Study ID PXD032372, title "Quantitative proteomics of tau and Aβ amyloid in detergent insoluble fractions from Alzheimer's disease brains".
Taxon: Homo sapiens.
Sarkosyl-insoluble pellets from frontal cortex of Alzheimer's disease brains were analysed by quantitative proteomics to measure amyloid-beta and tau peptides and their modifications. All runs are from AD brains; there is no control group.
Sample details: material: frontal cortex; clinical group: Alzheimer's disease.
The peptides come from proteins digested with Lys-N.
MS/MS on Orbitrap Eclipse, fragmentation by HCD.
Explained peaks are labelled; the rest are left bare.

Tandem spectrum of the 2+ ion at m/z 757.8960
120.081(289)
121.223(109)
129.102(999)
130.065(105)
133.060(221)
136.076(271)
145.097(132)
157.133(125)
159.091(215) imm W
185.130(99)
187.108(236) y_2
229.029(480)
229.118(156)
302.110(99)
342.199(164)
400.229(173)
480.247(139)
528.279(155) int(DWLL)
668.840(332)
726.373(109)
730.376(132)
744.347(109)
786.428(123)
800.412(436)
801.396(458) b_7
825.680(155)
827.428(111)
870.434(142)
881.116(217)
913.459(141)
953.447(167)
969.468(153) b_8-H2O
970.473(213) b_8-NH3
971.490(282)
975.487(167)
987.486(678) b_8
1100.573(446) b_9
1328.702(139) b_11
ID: KNQTLTDWLLDAP (prob. 90%)
Modified residues: none; Elemental formula: C68H107N17O22; Explained intensity: 30%; Bond coverage: 4 of 12; Species: Homo sapiens; Measured neutral mass: 1513.777 Da